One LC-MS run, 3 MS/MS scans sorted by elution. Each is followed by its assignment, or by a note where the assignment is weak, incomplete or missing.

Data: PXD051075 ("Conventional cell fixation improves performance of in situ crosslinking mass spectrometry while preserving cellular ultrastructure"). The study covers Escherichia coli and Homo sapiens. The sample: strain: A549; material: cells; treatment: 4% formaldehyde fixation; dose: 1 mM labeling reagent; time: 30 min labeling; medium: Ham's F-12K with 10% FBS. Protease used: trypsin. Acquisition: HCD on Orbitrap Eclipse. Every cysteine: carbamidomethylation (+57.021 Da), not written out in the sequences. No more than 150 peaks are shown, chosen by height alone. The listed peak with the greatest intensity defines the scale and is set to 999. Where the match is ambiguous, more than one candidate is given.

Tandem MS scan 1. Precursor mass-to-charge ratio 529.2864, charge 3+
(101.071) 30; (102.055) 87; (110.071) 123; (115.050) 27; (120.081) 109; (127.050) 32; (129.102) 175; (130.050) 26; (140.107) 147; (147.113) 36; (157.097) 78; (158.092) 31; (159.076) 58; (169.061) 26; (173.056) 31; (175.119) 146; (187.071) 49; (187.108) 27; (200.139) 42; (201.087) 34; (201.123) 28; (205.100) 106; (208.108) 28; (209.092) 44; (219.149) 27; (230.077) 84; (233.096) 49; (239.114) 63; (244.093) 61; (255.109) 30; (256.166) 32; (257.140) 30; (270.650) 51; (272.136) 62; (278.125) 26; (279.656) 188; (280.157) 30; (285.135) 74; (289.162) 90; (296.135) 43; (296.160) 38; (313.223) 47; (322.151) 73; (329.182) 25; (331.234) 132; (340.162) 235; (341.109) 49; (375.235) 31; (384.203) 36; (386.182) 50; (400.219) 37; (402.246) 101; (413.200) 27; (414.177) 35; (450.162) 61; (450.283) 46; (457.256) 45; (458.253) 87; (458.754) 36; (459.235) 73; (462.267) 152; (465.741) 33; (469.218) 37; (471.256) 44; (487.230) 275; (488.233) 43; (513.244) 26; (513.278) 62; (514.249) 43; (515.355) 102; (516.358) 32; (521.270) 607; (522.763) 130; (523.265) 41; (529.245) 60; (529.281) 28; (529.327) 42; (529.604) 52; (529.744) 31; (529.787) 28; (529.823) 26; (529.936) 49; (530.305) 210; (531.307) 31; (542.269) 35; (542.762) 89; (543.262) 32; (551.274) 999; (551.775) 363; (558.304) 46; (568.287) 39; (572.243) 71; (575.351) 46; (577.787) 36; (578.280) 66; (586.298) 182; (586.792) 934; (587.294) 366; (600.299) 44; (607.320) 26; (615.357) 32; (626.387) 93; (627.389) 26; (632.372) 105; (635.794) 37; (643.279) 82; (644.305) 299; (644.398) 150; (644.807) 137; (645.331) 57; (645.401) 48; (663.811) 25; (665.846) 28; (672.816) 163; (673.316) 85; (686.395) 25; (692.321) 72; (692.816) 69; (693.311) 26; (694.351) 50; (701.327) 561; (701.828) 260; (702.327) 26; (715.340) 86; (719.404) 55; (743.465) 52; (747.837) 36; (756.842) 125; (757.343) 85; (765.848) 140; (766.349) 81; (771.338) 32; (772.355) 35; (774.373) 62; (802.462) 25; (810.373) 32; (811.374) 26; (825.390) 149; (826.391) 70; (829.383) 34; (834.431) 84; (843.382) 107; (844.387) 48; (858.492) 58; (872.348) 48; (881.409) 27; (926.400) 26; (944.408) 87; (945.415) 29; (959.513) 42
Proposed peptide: DEQQISAAVEK[Propionyl]AIK
Certainty: low
Could also be: none
Annotated peaks:
m/z 101.071: Q immonium
m/z 102.055: E immonium
m/z 129.102: y1-H2O
m/z 147.113: y1
m/z 313.223: y3-H2O
m/z 331.234: y3
m/z 515.355: y4
m/z 516.358: y4 isotope
m/z 626.387: y5-H2O
m/z 627.389: y5-H2O isotope
m/z 644.398: y5
m/z 645.401: y5 isotope
m/z 743.465: y6
m/z 843.382: b8
m/z 844.387: b8 isotope

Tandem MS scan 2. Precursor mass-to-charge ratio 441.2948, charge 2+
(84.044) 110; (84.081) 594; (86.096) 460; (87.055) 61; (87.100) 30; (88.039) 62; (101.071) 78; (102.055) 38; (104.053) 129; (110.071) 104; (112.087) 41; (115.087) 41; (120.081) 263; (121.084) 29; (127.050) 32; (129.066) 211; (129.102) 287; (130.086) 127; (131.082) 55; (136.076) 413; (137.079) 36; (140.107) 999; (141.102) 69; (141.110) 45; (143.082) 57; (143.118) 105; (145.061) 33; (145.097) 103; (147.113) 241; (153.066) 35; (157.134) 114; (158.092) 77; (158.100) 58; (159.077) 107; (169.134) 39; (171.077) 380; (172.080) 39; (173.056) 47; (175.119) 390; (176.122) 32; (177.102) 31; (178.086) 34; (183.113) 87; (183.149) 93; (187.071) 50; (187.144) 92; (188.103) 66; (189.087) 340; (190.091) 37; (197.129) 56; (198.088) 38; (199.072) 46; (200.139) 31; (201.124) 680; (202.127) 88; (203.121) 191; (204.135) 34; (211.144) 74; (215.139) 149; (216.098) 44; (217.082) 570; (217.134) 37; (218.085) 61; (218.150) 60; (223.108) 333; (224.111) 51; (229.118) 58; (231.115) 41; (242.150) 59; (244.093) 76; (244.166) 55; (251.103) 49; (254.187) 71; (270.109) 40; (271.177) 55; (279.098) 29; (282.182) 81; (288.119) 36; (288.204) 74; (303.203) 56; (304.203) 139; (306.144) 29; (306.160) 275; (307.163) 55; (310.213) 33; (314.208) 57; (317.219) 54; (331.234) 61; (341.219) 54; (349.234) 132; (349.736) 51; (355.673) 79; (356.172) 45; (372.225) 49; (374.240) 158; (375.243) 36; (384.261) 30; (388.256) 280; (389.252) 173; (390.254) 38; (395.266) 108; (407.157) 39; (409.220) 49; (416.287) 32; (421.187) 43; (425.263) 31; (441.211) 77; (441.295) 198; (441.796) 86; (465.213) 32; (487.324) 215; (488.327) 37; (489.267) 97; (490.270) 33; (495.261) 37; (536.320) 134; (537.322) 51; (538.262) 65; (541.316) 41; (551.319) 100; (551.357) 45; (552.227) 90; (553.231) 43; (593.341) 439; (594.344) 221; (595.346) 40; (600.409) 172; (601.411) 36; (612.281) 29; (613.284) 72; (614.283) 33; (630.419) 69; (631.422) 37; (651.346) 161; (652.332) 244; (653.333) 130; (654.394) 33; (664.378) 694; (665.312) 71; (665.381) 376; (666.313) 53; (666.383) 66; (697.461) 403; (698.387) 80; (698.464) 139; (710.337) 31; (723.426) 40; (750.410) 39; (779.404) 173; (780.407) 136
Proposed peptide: K[Propionyl]PLVGK[Propionyl]K
Certainty: fairly high
Could also be: none
Modifications: propionylation on K1 and propionylation on K6
Formula: C42H76N10O10
Matched intensity: 23%
Annotated peaks:
m/z 84.081: K-NH3 immonium
m/z 86.096: L/I immonium
m/z 87.100: L/I immonium isotope
m/z 129.102: y1-H2O
m/z 130.086: y1-NH3
m/z 147.113: y1
m/z 157.134: a1
m/z 244.166: y4 2+
m/z 254.187: a2
m/z 282.182: b2
m/z 314.208: y2-NH3
m/z 331.234: y2
m/z 349.234: y6 2+
m/z 349.736: y6 2+ isotope
m/z 388.256: y3
m/z 395.266: b3
m/z 441.295: p 2+
m/z 441.796: p 2+ isotope
m/z 487.324: y4
m/z 488.327: y4 isotope
m/z 551.357: b5
m/z 600.409: y5
m/z 601.411: y5 isotope
m/z 697.461: y6
m/z 698.464: y6 isotope

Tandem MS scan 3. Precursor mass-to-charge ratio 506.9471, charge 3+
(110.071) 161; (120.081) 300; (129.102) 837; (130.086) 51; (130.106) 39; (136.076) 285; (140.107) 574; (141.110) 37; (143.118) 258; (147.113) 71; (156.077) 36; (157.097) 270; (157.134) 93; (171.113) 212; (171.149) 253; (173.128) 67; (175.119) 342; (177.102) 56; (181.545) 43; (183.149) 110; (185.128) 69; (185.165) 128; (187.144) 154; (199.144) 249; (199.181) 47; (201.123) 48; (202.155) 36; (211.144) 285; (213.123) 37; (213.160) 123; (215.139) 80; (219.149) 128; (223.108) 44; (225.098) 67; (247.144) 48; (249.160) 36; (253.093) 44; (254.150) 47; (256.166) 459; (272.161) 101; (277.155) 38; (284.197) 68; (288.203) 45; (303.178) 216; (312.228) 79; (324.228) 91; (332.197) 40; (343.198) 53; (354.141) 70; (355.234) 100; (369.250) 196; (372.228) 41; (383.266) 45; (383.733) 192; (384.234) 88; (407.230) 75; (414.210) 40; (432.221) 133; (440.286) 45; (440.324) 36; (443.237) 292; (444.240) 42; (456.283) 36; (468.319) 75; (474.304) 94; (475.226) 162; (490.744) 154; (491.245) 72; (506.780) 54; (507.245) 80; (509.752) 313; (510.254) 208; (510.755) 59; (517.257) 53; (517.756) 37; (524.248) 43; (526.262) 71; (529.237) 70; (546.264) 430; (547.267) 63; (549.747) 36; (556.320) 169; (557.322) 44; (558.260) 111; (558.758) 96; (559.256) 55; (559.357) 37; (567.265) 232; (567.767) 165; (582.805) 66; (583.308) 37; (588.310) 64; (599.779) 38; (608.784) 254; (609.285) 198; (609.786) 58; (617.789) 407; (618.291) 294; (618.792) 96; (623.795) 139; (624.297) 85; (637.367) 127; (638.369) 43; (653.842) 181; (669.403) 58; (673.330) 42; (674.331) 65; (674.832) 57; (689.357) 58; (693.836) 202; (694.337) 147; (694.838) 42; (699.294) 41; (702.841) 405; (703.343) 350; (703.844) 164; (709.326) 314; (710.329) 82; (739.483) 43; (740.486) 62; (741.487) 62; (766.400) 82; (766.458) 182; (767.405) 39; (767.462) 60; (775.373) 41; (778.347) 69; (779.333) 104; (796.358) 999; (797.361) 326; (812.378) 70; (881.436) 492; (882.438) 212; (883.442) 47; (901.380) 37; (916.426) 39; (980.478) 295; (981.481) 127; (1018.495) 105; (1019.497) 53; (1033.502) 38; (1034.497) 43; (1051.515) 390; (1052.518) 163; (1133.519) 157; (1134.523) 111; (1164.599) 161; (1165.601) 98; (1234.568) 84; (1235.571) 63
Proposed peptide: GVVVLAK[Propionyl]SYNEQR
Certainty: fairly high
Could also be: none
Modifications: propionylation on K7
Formula: C67H111N19O21
Matched intensity: 37%
Annotated peaks:
m/z 129.102: a2
m/z 130.106: a2 isotope
m/z 136.076: Y immonium
m/z 157.097: b2
m/z 175.119: y1
m/z 256.166: b3
m/z 284.197: internal-VLA
m/z 303.178: y2
m/z 312.228: internal-VVL
m/z 343.198: internal-AK[Propionyl]S
m/z 355.234: b4
m/z 369.250: internal-LAK[Propionyl]
m/z 383.266: internal-VVLA
m/z 414.210: y3-H2O
m/z 432.221: y3
m/z 440.324: a5
m/z 456.283: internal-LAK[Propionyl]S
m/z 468.319: b5
m/z 490.744: y7 2+
m/z 491.245: y7 2+ isotope
m/z 517.257: y8-H2O 2+
m/z 517.756: y8-H2O 2+ isotope
m/z 526.262: y8 2+
m/z 529.237: y4-NH3
m/z 546.264: y4
m/z 547.267: y4 isotope
m/z 582.805: y9 2+
m/z 583.308: y9 2+ isotope
m/z 709.326: y5
m/z 710.329: y5 isotope
m/z 778.347: y6-H2O
m/z 779.333: y6-NH3
m/z 796.358: y6
m/z 797.361: y6 isotope
m/z 980.478: y7
m/z 981.481: y7 isotope
m/z 1033.502: y8-H2O
m/z 1034.497: y8-NH3
m/z 1051.515: y8
m/z 1052.518: y8 isotope
m/z 1164.599: y9
m/z 1165.601: y9 isotope